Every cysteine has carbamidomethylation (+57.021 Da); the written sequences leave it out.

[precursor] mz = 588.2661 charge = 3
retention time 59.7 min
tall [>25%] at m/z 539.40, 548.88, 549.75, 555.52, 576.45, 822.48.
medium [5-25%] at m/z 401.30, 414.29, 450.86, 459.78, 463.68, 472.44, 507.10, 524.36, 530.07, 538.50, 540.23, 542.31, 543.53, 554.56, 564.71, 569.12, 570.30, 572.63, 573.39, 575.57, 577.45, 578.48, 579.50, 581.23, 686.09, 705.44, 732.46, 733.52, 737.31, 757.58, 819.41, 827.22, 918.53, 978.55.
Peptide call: RLGELYSVGES[Phospho]DKET, tentative; RLGELYS[Phospho]VGESDKET, tentative
These differ only in where the modification sits.
Matched peaks for the first candidate:
822.48,b14++
555.52,p-H3PO4+++
548.88,b14+++ or y10-H3PO4++
450.86,b8-H2O++
414.29,y7-H2O++
819.41,b7+
463.68,y8-H2O++
732.46,b6+
459.78,b8++
918.53,b8+
401.30,b7-H2O++

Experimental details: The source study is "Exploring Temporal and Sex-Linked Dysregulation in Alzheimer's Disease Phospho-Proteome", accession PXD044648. Sample: Mus musculus. Recorded for this sample: material: hippocampus; time: 9 months of age; extract: TiO2-enriched phosphopeptides. Digestion: trypsin. Note that the data were acquired on LTQ Orbitrap Elite with CID fragmentation. Low-resolution MS/MS; allow 0.5 m/z on fragment masses.